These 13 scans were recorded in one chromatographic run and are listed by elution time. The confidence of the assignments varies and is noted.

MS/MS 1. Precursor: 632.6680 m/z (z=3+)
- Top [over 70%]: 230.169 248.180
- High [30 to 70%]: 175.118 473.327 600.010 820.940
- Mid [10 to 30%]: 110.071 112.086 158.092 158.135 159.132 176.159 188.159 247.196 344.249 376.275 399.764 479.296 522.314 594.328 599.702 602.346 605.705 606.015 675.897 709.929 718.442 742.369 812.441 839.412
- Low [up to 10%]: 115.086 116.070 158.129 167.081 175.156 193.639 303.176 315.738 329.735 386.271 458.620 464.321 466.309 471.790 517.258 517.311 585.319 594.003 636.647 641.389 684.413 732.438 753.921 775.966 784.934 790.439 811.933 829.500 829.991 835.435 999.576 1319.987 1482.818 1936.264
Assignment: unassigned

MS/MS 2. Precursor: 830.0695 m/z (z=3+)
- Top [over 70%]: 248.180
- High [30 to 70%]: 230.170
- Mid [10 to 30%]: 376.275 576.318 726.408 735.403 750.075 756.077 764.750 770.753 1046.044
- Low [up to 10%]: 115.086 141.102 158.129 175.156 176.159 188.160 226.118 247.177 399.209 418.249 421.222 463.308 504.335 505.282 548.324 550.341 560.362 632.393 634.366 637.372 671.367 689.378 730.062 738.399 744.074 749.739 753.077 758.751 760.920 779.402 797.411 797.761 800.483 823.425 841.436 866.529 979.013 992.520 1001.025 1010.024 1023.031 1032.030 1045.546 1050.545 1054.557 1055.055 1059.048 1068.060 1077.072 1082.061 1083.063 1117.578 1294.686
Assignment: no reliable match

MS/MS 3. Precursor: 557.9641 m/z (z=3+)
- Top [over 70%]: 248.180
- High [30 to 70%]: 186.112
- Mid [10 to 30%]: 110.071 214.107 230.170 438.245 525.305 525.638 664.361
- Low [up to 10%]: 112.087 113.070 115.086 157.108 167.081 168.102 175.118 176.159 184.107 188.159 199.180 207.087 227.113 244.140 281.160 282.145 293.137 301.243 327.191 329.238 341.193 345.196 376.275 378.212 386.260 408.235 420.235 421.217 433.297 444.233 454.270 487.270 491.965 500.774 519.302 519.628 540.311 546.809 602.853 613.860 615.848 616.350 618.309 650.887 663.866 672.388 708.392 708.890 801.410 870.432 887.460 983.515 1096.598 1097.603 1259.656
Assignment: no peptide assigned

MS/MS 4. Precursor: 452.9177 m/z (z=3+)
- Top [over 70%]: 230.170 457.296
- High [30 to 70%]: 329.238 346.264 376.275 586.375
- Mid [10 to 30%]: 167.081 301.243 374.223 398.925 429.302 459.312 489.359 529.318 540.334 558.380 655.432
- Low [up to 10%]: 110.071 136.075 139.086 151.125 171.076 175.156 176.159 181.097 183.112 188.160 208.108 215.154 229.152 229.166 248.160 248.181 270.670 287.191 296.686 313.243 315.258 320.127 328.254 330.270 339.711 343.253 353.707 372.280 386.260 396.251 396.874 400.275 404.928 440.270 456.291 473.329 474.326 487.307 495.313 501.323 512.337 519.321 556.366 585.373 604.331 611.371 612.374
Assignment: no peptide assigned

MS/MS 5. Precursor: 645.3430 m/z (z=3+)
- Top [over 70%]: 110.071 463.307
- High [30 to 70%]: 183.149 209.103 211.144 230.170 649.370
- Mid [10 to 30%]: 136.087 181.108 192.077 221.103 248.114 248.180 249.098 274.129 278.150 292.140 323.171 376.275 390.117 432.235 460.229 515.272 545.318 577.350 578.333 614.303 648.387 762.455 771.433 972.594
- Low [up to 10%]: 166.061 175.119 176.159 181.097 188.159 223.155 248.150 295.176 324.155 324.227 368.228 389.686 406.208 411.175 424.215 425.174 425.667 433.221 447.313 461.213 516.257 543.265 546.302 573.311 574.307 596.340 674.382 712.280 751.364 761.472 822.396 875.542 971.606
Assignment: unidentified

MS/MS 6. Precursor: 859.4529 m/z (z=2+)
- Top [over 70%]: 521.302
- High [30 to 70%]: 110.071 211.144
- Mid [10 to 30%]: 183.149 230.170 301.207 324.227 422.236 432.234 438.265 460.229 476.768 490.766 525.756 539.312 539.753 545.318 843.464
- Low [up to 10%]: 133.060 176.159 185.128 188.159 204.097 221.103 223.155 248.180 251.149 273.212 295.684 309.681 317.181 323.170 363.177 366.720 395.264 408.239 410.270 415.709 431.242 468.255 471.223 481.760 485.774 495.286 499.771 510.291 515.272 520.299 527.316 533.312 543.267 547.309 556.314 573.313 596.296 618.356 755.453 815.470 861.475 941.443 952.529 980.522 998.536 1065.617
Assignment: none found

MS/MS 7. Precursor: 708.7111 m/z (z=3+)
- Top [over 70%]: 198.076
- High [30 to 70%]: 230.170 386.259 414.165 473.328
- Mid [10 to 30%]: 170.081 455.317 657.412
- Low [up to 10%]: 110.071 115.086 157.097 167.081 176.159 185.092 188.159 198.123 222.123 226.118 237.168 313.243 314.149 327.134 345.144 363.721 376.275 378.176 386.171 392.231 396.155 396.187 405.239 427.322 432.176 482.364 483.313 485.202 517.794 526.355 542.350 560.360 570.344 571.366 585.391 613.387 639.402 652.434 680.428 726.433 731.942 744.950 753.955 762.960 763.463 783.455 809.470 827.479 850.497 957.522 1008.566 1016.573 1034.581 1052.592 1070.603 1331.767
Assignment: no reliable match

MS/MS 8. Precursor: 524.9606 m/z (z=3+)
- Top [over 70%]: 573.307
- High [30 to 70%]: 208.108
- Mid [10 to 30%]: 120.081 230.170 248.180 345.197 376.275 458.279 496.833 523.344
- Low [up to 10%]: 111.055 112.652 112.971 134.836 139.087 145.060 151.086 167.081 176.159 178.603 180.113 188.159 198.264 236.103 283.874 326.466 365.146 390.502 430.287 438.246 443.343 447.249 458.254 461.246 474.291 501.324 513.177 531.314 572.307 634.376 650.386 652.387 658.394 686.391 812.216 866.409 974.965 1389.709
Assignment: [+229.1629]-SLVSTM[+15.9949]GEFK[+229.1629]
Estimated confidence: 40%
Alternative assignments: nothing close
Fragment matches: 523.344: y2, 376.275: y1, 230.170: whole tag, 120.081: imm. F, 652.387: y3, 634.376: y3-H2O, 430.287: b2

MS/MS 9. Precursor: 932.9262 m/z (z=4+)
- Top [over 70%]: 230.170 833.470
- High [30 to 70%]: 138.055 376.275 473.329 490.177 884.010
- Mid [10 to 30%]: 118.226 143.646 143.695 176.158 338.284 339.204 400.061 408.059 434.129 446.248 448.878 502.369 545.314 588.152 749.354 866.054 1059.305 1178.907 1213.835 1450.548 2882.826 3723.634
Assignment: no confident match

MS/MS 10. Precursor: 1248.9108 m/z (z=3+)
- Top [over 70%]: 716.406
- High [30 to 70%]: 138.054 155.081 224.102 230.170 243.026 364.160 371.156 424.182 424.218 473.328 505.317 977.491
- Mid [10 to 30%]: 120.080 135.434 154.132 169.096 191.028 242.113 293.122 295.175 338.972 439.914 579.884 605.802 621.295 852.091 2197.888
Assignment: no confident match

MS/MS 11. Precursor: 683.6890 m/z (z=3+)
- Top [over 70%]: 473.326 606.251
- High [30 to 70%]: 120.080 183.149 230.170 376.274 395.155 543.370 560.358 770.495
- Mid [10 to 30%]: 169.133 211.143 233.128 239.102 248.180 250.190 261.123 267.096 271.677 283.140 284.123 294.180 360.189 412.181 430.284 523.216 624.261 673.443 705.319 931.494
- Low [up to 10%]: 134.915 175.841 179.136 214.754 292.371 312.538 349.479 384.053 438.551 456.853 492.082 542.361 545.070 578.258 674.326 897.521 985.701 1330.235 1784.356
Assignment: unidentified

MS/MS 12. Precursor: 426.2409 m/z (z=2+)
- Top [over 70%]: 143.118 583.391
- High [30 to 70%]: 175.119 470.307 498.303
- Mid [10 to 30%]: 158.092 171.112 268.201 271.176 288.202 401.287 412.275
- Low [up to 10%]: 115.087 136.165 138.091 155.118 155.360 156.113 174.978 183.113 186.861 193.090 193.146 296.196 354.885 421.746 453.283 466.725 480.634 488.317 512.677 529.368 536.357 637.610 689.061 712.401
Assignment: [+42.0106]-PHSVTLR
Estimated confidence: 75%
Alternative assignments: nothing close
Fragment matches: 470.307: y4-H2O, 175.119: y1, 271.176: y2-NH3, 288.202: y2, 158.092: y1-NH3, 712.401: y6, 488.317: y4

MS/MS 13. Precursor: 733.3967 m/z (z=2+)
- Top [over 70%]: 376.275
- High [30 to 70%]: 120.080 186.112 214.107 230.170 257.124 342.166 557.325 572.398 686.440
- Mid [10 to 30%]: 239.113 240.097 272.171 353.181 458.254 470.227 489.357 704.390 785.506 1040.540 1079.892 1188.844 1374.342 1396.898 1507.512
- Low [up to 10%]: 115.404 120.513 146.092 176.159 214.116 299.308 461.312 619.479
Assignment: unidentified

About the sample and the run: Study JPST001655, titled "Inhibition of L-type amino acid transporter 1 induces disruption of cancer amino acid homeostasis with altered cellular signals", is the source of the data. The sample material stems from Homo sapiens. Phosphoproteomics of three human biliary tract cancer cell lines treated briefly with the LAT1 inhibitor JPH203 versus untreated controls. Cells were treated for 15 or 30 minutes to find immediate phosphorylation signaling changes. Tryptic phosphopeptides enriched by Fe(III)-IMAC, TMT 10-plex labeled, mixed, high pH C18 fractionated; nano LC-MS/MS on Q Exactive, MS2-based TMT quantitation. Experimental condition: material: biliary tract cancer cells; strain: KKU-100; time: 30 min; extract: Fe(III)-IMAC phosphopeptide enrichment. The enzyme used for digestion was trypsin. Acquisition instrument: Q Exactive.